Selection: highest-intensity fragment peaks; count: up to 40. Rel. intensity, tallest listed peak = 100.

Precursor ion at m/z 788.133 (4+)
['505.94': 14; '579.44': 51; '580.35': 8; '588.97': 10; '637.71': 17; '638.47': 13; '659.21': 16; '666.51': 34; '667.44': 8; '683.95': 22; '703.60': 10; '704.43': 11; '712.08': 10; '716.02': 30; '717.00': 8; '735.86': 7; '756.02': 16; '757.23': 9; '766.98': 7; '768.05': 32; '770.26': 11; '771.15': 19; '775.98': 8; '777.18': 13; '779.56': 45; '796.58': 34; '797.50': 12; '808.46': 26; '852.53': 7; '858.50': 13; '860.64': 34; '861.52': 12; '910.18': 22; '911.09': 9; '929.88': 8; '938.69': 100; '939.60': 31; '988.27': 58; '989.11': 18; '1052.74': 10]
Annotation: 704.43: y6; 768.05: y14++; 796.58: y15++; 860.64: y16++; 910.18: y17++; 938.69: y18++; 988.27: y19++; 659.21: y19+++; 1052.74: y20++; 735.86: y21+++; 858.50: b5; 808.46: b13++
Top candidate: [TMT6plex]-QEELESTEVGVQGGAFEGTHMGPFVER
Chance of being right: 90%
Could also be: nothing close
Chemical formula: C133[13C]4H210N35[15N]O47S
Intensity explained: 44%
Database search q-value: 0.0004
Protein: EH domain-containing protein 2 (EHD2, Q9NZN4)
Residues: 399-425
Protein's organism: Homo sapiens
Observed mass: 3148.503 Da
Residues whose order the peaks leave open: Q1-E5, G14-M21, G22-R27

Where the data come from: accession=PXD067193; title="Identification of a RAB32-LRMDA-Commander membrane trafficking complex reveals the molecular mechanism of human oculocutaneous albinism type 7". Sample from Homo sapiens. Proteins were proteolysed with trypsin. Fragmentation type: CID. The fragment scans are low resolution (about ±0.5 m/z).